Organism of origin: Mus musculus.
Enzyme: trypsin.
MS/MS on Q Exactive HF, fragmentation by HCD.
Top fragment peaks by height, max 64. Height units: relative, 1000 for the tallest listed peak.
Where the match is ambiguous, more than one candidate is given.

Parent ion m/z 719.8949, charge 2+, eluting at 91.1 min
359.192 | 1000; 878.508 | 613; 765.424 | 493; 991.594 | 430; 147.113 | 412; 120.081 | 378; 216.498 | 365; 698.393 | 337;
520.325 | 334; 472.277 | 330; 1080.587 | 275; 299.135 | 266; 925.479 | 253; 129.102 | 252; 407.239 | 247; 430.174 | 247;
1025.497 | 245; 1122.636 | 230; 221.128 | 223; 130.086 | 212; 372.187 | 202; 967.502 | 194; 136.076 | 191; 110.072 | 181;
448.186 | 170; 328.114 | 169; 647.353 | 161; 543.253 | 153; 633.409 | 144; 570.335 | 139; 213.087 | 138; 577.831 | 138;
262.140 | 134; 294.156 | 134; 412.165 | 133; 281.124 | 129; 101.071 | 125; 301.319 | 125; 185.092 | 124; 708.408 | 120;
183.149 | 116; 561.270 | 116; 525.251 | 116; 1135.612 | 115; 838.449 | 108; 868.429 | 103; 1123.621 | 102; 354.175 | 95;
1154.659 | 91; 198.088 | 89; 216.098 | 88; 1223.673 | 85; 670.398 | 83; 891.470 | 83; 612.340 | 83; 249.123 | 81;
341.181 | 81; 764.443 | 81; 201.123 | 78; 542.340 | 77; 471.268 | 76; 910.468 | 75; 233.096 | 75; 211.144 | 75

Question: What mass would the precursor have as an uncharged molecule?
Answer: 1437.775 Da, from (m/z − 1.00728) × 2.

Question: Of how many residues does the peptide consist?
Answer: The peptide is 14 residues long.

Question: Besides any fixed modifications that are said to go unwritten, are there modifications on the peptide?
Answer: Negative.

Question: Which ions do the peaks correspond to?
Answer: 147.113 (y1+ +K); 262.140 (y2+ +D); 359.192 (y3+ +P); 472.277 (y4+ +L); 708.408 (y6+ +HV); 765.424 (y7+ +G); 878.508 (y8+ +I); 991.594 (y9+ +I); 1122.636 (y10+ +M); 1223.673 (y11+ +T); 612.340 (y11++); 216.098 (b3+ +GGT); 448.186 (b5+ +TM); 561.270 (b6+ +I); 868.429 (b9+ +IGH); 967.502 (b10+ +V); 1080.587 (b11+ +L); 129.102 (y1-H2O+); 130.086 (y1-NH3+); 341.181 (y3-H2O+); 198.088 (b3-H2O+); 299.135 (b4-H2O+); 430.174 (b5-H2O+); 183.149 (LP-CO internal); 185.092 (PD-CO internal); 211.144 (LP internal); 213.087 (PD internal); 233.096 (TM internal); 294.156 (GHV internal); 407.239 (IGHV internal); 110.072 (H immonium)

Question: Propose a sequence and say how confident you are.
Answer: GGTTMIIGHVLPDK - highly likely, 90%

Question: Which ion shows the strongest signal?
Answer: The peak at m/z 359.192 is the ion y3+, which here means the last 3 residues (PDK), charge 1+.